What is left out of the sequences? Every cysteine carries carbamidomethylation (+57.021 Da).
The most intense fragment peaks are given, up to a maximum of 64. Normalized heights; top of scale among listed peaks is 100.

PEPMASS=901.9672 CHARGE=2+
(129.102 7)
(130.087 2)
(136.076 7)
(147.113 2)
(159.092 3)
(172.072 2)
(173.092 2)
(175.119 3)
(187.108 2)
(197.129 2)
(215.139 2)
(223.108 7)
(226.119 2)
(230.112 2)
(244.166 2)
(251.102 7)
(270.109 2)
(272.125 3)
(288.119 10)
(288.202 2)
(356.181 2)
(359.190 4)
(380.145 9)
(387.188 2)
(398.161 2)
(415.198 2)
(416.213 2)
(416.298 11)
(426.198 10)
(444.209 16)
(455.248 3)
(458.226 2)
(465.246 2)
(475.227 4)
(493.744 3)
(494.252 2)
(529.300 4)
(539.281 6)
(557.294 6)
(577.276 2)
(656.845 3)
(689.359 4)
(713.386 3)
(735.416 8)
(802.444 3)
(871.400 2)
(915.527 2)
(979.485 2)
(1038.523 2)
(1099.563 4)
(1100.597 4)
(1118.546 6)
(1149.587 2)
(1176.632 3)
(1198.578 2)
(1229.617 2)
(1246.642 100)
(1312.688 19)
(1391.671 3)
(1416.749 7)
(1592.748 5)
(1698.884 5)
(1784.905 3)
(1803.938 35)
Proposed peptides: {"TADVGIPGLEDFGDLRK": "confident"}
Theoretical neutral mass: 1801.9210 Da | Precursor mass error: -0.7 ppm | Bond coverage: 10 of 16 | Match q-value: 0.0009 | Protein's organism: Nematostella vectensis | Measured neutral mass: 1801.920 Da | Stretches of unproven order: T1-A2, G8-L9, E10-D11, F12-D14, L15-R16
Peak labels: 129.102 = y1-H2O, 130.087 = y1-NH3, 147.113 = y1, 173.092 = b2, 270.109 = b3-H2O, 272.125 = internal DVG, 288.119 = b3, 359.190 = a4, 387.188 = b4, 416.213 = a5, 416.298 = y3, 426.198 = b5-H2O, 444.209 = b5, 529.300 = a6, 539.281 = b6-H2O, 557.294 = b6, 735.416 = y6, 979.485 = y8, 1149.587 = y10, 1229.617 = y11-NH3, 1246.642 = y11, 1416.749 = y13

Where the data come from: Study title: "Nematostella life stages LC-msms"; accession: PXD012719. The sample was taken from Nematostella vectensis. Proteolysis: trypsin. Acquisition instrument: Q Exactive. Note that fragments of known charge are reported as if singly charged.